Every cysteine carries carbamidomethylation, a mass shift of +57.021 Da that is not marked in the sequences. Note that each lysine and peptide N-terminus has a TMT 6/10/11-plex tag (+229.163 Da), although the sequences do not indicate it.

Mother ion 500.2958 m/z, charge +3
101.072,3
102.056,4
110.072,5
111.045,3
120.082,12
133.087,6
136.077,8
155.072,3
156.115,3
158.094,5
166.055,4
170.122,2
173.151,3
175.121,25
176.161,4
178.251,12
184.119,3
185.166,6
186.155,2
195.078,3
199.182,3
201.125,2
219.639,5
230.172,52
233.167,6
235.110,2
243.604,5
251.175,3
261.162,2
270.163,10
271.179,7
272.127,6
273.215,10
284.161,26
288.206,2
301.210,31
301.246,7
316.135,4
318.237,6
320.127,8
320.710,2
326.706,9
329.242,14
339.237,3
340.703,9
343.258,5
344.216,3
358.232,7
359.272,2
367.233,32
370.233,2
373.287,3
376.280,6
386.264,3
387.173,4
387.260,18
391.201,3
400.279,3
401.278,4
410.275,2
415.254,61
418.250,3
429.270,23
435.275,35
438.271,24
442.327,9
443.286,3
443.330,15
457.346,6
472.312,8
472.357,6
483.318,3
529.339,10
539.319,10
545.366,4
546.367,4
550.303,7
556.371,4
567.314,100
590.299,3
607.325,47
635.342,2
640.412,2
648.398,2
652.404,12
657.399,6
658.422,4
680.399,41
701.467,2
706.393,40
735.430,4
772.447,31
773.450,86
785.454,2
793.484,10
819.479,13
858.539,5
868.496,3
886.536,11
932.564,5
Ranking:
1. HAQ[+0.9840]ILVGDFLR 99%
Mods: deamidation on Q3 | Calculated mass: 1497.8507 Da | Precursor error: +9.9 ppm | Organism: Desulfitobacterium hafniense | Precursor neutral mass: 1497.866 Da | Residues whose order the peaks leave open: none
Assigned peaks:
b3 567.314
intact tag 230.172
y5 607.325
b4 680.399
y6 706.393
y3 435.275
b1 367.233
b3 2+ 284.161
y1 175.121
b2 438.271
y7 819.479
F immonium 120.082
a4 652.404
b5 793.484
a3 539.319
b4 2+ 340.703
internal GDF 320.127
y2-NH3 271.179
y4 550.303
internal VGD 272.127
internal FL-CO 233.167
y1-NH3 158.094
b2 2+ 219.639
H immonium 110.072
y8 932.564
a1 339.237
y5-NH3 590.299
y3-NH3 418.250
b1 2+ 184.119
y2 288.206
a2 410.275
internal FL 261.162

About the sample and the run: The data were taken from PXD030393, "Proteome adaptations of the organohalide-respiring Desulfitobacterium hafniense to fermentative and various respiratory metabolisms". The sample under study is from Desulfitobacterium hafniense DCB-2. Sample conditions: strain: DCB-2; material: cells; extract: OFF-Gel peptide fraction; fraction: 05. Digestion protease: trypsin. MS/MS on Orbitrap Fusion Lumos, fragmentation by HCD.